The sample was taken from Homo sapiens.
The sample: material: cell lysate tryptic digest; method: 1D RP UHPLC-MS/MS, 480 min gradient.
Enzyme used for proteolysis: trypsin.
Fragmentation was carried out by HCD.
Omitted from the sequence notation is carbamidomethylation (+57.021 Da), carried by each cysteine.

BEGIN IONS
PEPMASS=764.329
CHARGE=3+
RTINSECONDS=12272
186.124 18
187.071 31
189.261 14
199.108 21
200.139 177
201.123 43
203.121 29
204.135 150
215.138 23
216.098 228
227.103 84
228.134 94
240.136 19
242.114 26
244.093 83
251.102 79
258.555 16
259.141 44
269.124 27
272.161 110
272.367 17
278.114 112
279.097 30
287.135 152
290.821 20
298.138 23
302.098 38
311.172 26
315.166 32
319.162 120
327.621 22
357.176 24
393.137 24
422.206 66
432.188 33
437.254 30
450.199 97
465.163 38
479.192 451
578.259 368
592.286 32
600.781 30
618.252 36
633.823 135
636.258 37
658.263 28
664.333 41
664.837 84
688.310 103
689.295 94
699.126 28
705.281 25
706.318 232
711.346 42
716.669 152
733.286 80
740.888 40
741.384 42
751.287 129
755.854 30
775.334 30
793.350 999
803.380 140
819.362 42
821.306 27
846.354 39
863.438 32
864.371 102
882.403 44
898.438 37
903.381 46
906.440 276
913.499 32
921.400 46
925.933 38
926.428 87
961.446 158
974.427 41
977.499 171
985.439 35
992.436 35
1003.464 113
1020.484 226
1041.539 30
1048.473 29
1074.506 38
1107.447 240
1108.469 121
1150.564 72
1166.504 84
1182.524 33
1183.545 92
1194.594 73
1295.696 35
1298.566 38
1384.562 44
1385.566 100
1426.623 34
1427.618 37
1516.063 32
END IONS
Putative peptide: TGGAYGEDLGADYNLSQVCDGK via the M+1 peak, probability 90%
Elemental formula: C95H144N26O38S
Calculated monoisotopic mass: 2288.9856 Da
Cleavages seen: 17 of 21
Protein match: Fatty acid synthase (FASN, P49327)
Protein positions: 2450-2471
Organism: Homo sapiens
Measured neutral mass: 2289.965 Da (M+1 peak)
Order not fixed by the main ion series: T1-G3, G6-E7, G21-K22
Peak assignments:
y2-H2O	186.124
int. GE	187.071
int. NL-CO	200.139
int. LS	201.123
y2	204.135
b3	216.098
int. NL	228.134
int. GAD	244.093
int. DY-CO	251.102
a4	259.141
b4-H2O	269.124
int. YN	278.114
int. DY	279.097
b4	287.135
int. GED	302.098
int. NLS	315.166
y3	319.162
int. DLGA	357.176
int. DYN	393.137
a5	422.206
b5-H2O	432.188
b5	450.199
int. YGED	465.163
y4	479.192
y5	578.259
b7-H2O	618.252
b7	636.258
y6-H2O	688.310
y6-NH3	689.295
y6	706.318
b8-H2O	733.286
b8	751.287
y7-H2O	775.334
y7	793.350
y15-NH3^2	819.362
b9-H2O	846.354
b9	864.371
b10-H2O	903.381
y8	906.440
b10	921.400
b11-H2O	974.427
b11	992.436
y9	1020.484
b12	1107.447
y10-NH3	1166.504
y10	1183.545
y11	1298.566
b14	1384.562
b14 M+1	1385.566
y13	1426.623
y13 M+1	1427.618